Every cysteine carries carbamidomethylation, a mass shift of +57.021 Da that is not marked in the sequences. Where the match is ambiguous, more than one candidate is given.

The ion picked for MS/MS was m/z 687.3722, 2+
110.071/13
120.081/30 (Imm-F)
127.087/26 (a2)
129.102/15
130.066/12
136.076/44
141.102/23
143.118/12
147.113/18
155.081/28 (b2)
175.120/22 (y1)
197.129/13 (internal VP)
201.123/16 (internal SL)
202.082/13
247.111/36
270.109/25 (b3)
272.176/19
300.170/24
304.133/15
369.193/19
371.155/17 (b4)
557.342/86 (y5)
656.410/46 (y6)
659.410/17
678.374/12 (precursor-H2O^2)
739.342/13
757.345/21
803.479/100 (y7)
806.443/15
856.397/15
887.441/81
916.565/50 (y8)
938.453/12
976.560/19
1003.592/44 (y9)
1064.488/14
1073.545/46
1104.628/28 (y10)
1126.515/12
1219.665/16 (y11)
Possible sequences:
- GPDTSLFVPVSVR: 99%
Formula: C62H100N16O19; Monoisotopic mass: 1372.7351 Da; Error: -3.8 ppm; Share of listed intensity explained: 51%; Bonds covered: 8 of 12; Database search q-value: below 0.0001; Order taken from the database: G1-P2, P9-V12

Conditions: Species: Scophthalmus maximus. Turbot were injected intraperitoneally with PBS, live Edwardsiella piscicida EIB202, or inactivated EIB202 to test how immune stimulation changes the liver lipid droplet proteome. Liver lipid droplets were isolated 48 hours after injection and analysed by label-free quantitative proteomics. Enzymatic digestion was performed using trypsin. MS2 spectra: HCD, acquired on Q Exactive HF.